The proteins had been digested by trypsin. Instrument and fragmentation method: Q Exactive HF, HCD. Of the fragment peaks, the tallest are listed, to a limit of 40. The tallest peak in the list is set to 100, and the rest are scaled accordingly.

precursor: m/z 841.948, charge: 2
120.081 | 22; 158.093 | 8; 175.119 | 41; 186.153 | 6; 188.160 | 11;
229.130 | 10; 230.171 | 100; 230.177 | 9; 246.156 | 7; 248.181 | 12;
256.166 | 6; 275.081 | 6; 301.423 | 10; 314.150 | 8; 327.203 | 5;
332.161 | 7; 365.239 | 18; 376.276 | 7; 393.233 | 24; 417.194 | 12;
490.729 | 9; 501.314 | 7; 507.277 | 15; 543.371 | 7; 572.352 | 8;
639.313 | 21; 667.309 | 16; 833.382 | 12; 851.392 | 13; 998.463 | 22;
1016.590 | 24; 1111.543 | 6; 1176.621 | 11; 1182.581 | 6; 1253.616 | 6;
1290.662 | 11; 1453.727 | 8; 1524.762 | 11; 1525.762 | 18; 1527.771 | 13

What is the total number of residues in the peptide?
13 amino acid residues.

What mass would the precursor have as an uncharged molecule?
Subtract 1.00728 from the m/z and multiply the result by 2: 1681.881 Da.

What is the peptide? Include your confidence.
(+229.16)-YNC(+57.02)PSFLAAALAR, 99%

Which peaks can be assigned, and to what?
120.081 (immonium F) | 158.093 (y1-NH3) | 175.119 (y1) | 229.130 (y2-NH3) | 230.171 (tag ion) | 246.156 (y2) | 256.166 (internal-LAA) | 275.081 (internal-NC(+57.02)) | 314.150 (internal-PSF-H2O) | 327.203 (internal-LAAA) | 332.161 (internal-PSF) | 365.239 (a1) | 393.233 (b1) | 501.314 (y5) | 507.277 (b2) | 572.352 (y6) | 639.313 (a3) | 667.309 (b3) | 833.382 (b5-H2O) | 851.392 (b5) | 998.463 (b6) | 1016.590 (y10) | 1111.543 (b7) | 1176.621 (y11) | 1182.581 (b8) | 1253.616 (b9) | 1290.662 (y12)

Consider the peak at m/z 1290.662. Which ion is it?
Identity of m/z 1290.662: y12 - the last 12 residues (NCPSFLAAALAR), charge 1+.

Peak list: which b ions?
b1, b2, b3, b5, b6, b7, b8 and b9.

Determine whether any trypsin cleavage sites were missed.
Count: 0.